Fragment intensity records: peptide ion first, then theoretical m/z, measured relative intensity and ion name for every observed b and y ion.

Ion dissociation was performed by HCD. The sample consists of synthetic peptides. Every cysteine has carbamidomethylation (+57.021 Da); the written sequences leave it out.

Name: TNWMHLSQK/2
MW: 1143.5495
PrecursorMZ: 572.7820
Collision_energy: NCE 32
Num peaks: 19
147.113 32 y1
216.098 100 b2
275.171 8 y2
306.677 6 y5^2+
362.203 51 y3
372.197 5 y6^2+
402.177 40 b3
465.237 29 y7^2+
475.287 38 y4
522.258 32 y8^2+
533.218 4 b4
612.346 84 y5
670.277 14 b5
743.387 76 y6
783.361 24 b6
870.393 9 b7
929.466 89 y7
998.451 6 b8
1043.509 7 y8

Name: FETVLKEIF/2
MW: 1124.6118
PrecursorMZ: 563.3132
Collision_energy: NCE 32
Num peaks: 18
166.086 78 y1
277.118 100 b2
279.170 16 y2
374.734 1 y6^2+
378.166 25 b3
408.213 2 y3
424.232 2 b7^2+
477.234 6 b4
480.774 2 b8^2+
536.308 42 y4
590.318 6 b5
649.392 52 y5
718.413 4 b6
748.460 17 y6
847.456 43 b7
849.508 52 y7
960.540 18 b8
978.551 7 y8

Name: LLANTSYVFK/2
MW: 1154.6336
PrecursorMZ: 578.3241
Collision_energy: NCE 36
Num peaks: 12
147.113 25 y1
227.175 91 b2
294.181 70 y2
298.213 8 b3
393.250 45 y3
556.313 25 y4
643.345 28 y5
744.393 30 y6
858.436 38 y7
929.473 100 y8
1009.535 3 b9
1042.557 16 y9

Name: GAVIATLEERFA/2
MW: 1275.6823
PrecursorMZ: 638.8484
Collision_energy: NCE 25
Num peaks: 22
129.066 3 b2
228.134 96 b3
237.123 15 y2
341.218 41 b4
393.224 11 y3
412.255 32 b5
433.224 3 y7^2+
468.743 2 y8^2+
513.303 16 b6
520.790 17 b10^2+
522.267 24 y4
525.285 15 y9^2+
574.819 5 y10^2+
626.387 6 b7
651.310 57 y5
755.430 3 b8
764.394 37 y6
865.441 85 y7
936.479 100 y8
1040.573 14 b10
1049.563 30 y9
1148.631 2 y10

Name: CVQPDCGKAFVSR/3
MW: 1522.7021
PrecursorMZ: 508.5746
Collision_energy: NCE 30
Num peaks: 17
175.119 13 y1
260.106 28 b2
262.151 8 y2
361.219 10 y3
388.165 10 b3
462.740 29 y8^2+
508.288 100 y4
520.253 14 y9^2+
568.779 99 y10^2+
579.325 24 y5
632.809 5 y11^2+
682.343 3 y12^2+
707.420 5 y6
764.441 10 y7
924.472 6 y8
1039.499 8 y9
1136.552 4 y10

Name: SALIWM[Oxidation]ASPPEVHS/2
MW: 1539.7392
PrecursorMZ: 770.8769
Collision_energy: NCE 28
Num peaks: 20
159.076 5 b2
243.109 8 y2
272.160 56 b3
342.177 5 y3
385.245 16 b4
485.719 2 y9^2+
568.273 7 y5
571.324 8 b5
578.758 18 y10^2+
635.300 4 y11^2+
665.325 100 y6
691.842 2 y12^2+
718.359 8 b6
752.357 26 y7
789.396 5 b7
823.394 23 y8
876.428 5 b8
970.430 19 y9
1156.509 27 y10
1269.593 3 y11

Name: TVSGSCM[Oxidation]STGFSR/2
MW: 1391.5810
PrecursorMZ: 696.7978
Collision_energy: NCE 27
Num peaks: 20
175.119 4 y1
201.123 43 b2
262.151 12 y2
288.155 10 b3
345.177 2 b4
409.219 3 y3
432.209 2 b5
466.241 13 y4
481.197 11 y8^2+
524.713 12 y9^2+
553.224 6 y10^2+
567.289 7 y5
596.740 100 y11^2+
646.274 5 y12^2+
654.321 17 y6
801.356 13 y7
961.387 16 y8
1048.419 9 y9
1105.440 21 y10
1192.472 72 y11

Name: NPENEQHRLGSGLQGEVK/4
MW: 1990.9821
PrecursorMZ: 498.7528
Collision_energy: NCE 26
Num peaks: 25
147.113 24 y1
212.103 4 b2
246.181 30 y2
280.656 18 y5^2+
337.198 6 y6^2+
375.224 3 y3
409.224 2 y8^2+
432.245 100 y4
478.236 5 b13^3+
520.922 4 b14^3+
551.289 7 y15^3+
560.304 69 y5
572.328 2 y11^2+
594.303 23 y16^3+
626.654 77 y17^3+
631.797 4 b11^2+
640.857 12 y12^2+
660.308 70 b12^2+
716.850 42 b13^2+
769.408 2 y14^2+
780.879 5 b14^2+
809.390 4 b15^2+
826.429 5 y15^2+
873.911 3 b16^2+
987.547 2 y10

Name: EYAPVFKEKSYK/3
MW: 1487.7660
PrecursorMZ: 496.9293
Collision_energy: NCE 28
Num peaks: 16
147.113 9 y1
293.113 4 b2
310.176 2 y2
391.724 2 y6^2+
397.208 3 y3
465.258 14 y7^2+
514.792 15 y8^2+
525.303 2 y4
563.319 100 y9^2+
598.837 41 y10^2+
654.346 5 y5
671.838 2 b11^2+
680.369 3 y11^2+
782.441 4 y6
929.509 9 y7
1028.578 2 y8

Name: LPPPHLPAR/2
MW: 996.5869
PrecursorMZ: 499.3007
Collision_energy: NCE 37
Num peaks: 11
175.119 40 y1
211.144 21 b2
297.180 24 y5^2+
343.209 20 y3
345.706 39 y6^2+
394.232 57 y7^2+
442.759 13 y8^2+
456.293 16 y4
593.352 15 y5
690.405 54 y6
787.457 100 y7

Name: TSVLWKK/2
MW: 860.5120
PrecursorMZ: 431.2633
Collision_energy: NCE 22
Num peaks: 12
147.113 17 y1
189.087 55 b2
275.208 9 y2
288.155 17 b3
337.223 29 y5^2+
380.739 29 y6^2+
401.239 10 b4
461.287 35 y3
574.371 72 y4
587.319 6 b5
673.440 100 y5
760.472 34 y6

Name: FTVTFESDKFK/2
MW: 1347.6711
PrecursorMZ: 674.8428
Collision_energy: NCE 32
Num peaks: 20
147.113 10 y1
249.123 63 b2
294.181 13 y2
348.192 3 b3
422.276 22 y3
449.239 9 b4
450.727 7 y7^2+
501.251 17 y8^2+
537.303 6 y4
550.785 22 y9^2+
596.308 1 b5
601.309 13 y10^2+
624.335 25 y5
753.378 34 y6
900.446 58 y7
927.409 1 b8
1001.494 100 y8
1055.504 2 b9
1100.562 47 y9
1201.610 9 y10

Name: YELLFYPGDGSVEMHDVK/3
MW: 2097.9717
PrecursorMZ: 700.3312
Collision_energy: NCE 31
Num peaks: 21
147.113 8 y1
246.181 17 y2
293.113 77 b2
361.208 4 y3
406.197 30 b3
498.267 6 y4
519.281 3 b4
587.264 3 y11^2+
629.308 7 y5
635.790 100 y12^2+
666.350 2 b5
717.322 34 y13^2+
758.350 9 y6
790.856 3 y14^2+
857.419 5 y7
944.451 6 y8
1001.472 10 y9
1116.499 4 y10
1173.521 10 y11
1270.573 32 y12
1433.637 2 y13